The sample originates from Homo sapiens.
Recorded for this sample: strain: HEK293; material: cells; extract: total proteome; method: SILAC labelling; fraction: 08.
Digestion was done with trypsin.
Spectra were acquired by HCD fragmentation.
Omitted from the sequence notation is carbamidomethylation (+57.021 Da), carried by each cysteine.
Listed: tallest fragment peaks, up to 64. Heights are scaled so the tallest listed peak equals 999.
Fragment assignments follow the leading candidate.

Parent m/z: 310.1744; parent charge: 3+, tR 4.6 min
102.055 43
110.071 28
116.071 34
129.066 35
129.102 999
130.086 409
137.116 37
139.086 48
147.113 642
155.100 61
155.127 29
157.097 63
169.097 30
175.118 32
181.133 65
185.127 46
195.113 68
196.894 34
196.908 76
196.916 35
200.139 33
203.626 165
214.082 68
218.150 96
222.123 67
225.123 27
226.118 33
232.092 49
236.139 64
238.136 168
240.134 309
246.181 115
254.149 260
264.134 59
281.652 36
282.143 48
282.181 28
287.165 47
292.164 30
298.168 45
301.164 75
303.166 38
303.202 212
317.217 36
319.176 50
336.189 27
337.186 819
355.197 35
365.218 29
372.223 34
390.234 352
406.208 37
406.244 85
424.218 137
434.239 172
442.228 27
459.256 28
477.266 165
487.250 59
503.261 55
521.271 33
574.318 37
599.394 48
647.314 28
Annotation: 147.113 y1 +K | 246.181 y2 +V | 303.202 y3 +G | 390.234 y4 +S | 477.266 y5 +S | 574.318 y6 +P | 336.189 y7 2+ +P | 355.197 b3 +EKP | 129.102 y1-H2O | 130.086 y1-NH3 | 372.223 y4-H2O | 459.256 y5-H2O | 240.134 b2-H2O | 337.186 b3-H2O | 169.097 b3-H2O 2+ | 434.239 b4-H2O | 521.271 b5-H2O | 102.055 a1 | 157.097 internal GV | 195.113 internal PP | 214.082 internal SSG-H2O | 232.092 internal SSG | 264.134 internal PPS-H2O | 282.143 internal PPS
Top hit: EKPPSSGVK
Estimated confidence: near certain, 99%
Lower-ranked matches: none close
Mods: none; Calculated monoisotopic mass: 927.5025 Da; Bonds covered: 7 of 8; Residues the ladder does not order: E1-K2